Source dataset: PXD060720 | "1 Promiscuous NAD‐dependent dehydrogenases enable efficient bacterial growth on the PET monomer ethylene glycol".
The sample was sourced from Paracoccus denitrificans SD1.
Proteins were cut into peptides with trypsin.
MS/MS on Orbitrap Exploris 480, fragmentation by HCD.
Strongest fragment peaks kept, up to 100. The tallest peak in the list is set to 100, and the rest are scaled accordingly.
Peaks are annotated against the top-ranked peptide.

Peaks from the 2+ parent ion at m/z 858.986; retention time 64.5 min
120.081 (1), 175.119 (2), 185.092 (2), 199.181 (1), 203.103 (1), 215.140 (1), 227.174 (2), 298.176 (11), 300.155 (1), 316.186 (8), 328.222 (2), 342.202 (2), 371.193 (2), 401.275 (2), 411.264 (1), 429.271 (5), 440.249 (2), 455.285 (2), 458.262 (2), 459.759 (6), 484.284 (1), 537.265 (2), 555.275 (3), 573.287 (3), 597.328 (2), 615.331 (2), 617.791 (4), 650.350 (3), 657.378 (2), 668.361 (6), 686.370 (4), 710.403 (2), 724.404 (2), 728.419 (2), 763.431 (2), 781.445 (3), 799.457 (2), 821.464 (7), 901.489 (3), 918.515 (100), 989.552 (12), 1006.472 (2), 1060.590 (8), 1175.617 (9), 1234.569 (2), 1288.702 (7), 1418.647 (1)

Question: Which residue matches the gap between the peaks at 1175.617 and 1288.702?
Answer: A residue mass of 113.084, that of leucine or isoleucine (L/I), matches the observed gap of 113.085.

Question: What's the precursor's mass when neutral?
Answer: Neutral mass = 2 × (m/z − 1.00728) = 1715.957 Da.

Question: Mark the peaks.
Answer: 175.12 y_1 +R; 724.40 y_8; 821.46 y_9 +P; 918.52 y_10 +P; 459.76 y_10²⁺; 989.55 y_11 +A; 1060.59 y_12 +A; 1175.62 y_13 +D; 1288.70 y_14 +L; 203.10 b_2 +TT; 316.19 b_3 +L; 429.27 b_4 +I; 657.38 b_6 +LD; 728.42 b_7 +A; 799.46 b_8 +A; 901.49 y_10-NH3; 185.09 b_2-H2O; 298.18 b_3-H2O; 411.26 b_4-H2O; 710.40 b_7-H2O; 781.45 b_8-H2O; 401.28 a_4; 199.18 int. LI-CO; 215.14 int. TL; 227.17 int. LI; 300.16 int. LDA; 328.22 int. TLI; 342.20 int. ILD; 371.19 int. LDAA; 455.29 int. LILD

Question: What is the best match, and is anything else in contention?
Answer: TTLILDAAPPPGGPAAVR, almost certain, 99%

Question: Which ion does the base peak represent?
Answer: The identity of the m/z 918.515 peak is y_10: the last 10 residues (PPPGGPAAVR), charge 1+.